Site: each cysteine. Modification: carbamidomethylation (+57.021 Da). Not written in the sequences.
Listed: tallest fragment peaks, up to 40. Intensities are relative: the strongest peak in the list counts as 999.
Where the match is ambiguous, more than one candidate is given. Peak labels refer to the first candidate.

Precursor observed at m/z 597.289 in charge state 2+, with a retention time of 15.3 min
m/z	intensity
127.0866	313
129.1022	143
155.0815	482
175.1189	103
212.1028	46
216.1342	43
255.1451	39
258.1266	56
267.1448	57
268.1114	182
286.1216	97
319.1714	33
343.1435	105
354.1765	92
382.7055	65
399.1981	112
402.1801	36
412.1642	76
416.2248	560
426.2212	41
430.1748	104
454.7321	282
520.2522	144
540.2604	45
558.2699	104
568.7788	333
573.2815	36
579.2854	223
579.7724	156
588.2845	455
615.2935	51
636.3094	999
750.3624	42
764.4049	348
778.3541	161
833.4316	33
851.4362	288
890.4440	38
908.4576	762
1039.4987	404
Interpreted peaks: 175.1189 y1 +R, 319.1714 y3 +GS, 416.2248 y4 +P, 579.2854 y5 +Y, 636.3094 y6 +G, 764.4049 y7 +K, 382.7055 y7++, 851.4362 y8 +S, 426.2212 y8++, 908.4576 y9 +G, 454.7321 y9++, 1039.4987 y10 +M, 520.2522 y10++, 568.7788 y11++ +P, 155.0815 b2 +GP, 286.1216 b3 +M, 343.1435 b4 +G, 430.1748 b5 +S, 558.2699 b6 +K, 615.2935 b7 +G, 778.3541 b8 +Y, 399.1981 y4-NH3, 833.4316 y8-H2O, 890.4440 y9-H2O, 268.1114 b3-H2O, 412.1642 b5-H2O, 540.2604 b6-H2O, 127.0866 a2, 258.1266 a3, 402.1801 a5, 750.3624 a8, 588.2845 prec-H2O++, 216.1342 int(SK)
Proposed sequence: GPMGSKGYPGSR
Confidence: 99%
Alternative assignments: -
PTMs: none | Theoretical neutral mass: 1192.5659 Da | Bonds covered: 10 of 11 | Neutral mass: 1192.563 Da

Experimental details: Sample conditions: run type: standard. These are HCD spectra. Source: synthetic peptides.